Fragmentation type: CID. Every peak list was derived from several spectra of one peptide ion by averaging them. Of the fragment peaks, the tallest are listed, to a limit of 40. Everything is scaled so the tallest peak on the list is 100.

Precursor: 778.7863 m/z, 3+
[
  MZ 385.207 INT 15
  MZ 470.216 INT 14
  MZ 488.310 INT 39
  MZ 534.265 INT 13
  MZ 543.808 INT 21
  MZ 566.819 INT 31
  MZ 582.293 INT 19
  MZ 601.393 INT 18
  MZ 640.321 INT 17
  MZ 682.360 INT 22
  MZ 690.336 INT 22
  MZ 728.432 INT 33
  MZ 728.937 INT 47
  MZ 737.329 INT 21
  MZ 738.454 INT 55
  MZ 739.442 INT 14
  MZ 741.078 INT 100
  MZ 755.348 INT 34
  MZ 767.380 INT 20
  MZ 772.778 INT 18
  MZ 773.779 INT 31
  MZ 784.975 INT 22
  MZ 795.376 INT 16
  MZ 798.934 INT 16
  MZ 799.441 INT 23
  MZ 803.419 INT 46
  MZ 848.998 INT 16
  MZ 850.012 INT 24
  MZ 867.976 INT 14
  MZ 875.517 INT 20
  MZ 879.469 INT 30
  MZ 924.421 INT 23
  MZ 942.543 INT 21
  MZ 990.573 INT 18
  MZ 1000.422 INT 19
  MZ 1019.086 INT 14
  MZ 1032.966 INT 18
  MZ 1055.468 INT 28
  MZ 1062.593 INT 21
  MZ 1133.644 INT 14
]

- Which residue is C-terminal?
  Arginine, symbol R.

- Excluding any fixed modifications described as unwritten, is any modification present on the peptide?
  Modifications to report: none.

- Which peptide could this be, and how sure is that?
  LPSGPWQLPLIGSLHHLLLSR 0.99

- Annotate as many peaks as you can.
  [(488.310, "y4"), (601.393, "y5"), (738.454, "y6"), (875.517, "y7"), (566.819, "y10^2"), (728.432, "y13^2"), (784.975, "y14^2"), (848.998, "y15^2"), (990.573, "y17^2"), (1019.086, "y18^2"), (1062.593, "y19^2"), (741.078, "y20^3"), (879.469, "b8"), (798.934, "b15^2"), (772.778, "p-18^3"), (728.937, "y13^2 iso1"), (799.441, "b15^2 iso1")]